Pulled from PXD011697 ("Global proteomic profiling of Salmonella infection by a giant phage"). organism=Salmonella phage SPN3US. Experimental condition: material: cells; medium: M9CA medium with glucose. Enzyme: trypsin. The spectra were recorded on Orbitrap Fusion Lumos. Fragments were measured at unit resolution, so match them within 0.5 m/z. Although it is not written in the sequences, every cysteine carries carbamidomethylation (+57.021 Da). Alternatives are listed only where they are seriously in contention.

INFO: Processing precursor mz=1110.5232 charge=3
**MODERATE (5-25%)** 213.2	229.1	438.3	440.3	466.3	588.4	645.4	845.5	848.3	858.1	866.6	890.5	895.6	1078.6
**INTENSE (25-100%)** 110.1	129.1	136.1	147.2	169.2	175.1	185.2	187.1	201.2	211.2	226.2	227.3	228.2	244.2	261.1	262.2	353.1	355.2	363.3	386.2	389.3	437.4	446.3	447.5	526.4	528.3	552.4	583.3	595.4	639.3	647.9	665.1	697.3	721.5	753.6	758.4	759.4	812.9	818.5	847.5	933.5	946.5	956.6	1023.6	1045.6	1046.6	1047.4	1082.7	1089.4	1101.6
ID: DKHM(ox)TADAAAHEVIEGQATALEELDDEYLK
Confidence in the match: 90%
Modifications: oxidation on M4
Molecular formula: C141H221N37O54S
Monoisotopic mass: 3328.5405 Da
Precursor mass error: +2.2 ppm
Bonds covered: 12 of 29
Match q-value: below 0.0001
What each peak is: 110.1 immonium H, 129.1 y1-H2O+, 136.1 immonium Y, 147.2 y1+, 244.2 b2+, 353.1 a3+, 363.3 b3-H2O+, 528.3 b4+, 552.4 y4+, 583.3 b11++, 647.9 b12++, 665.1 b19+++, 697.3 b13++, 818.5 b15++, 895.6 y7+, 946.5 b18++, 1089.4 b21++